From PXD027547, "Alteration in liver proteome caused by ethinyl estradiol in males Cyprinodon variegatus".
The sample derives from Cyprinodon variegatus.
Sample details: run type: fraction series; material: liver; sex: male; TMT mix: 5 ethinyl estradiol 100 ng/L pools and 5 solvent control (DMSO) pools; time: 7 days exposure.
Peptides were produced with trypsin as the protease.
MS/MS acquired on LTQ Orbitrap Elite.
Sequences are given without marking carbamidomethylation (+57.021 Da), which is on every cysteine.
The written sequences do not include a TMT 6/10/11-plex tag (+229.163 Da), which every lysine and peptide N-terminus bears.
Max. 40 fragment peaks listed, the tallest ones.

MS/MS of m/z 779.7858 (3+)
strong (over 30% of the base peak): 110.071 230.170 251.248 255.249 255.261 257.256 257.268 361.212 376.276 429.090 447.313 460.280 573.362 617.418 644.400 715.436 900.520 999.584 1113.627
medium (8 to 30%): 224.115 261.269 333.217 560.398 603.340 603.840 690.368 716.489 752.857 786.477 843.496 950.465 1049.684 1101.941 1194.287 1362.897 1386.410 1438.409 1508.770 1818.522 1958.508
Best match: MVLAAAGGVNHEELVGLAK
Match probability: 99%
Modifications: only the fixed ones
Bonds covered: 17 of 18
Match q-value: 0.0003
From protein: Mitochondrial-processing peptidase subunit beta (A0A3Q2CQY4)
Taxon: Cyprinodon variegatus
Peak identities:
110.071  immonium H
230.170  cleaved tag
333.217  a1+
361.212  b1+
376.276  y1+
447.313  y2+
460.280  b2+
560.398  y3+
573.362  b3+
617.418  y4+
644.400  b4+
690.368  b12++
715.436  b5+
716.489  y5+
786.477  b6+
843.496  b7+
900.520  b8+
999.584  b9+
1113.627  b10+
1508.770  b13+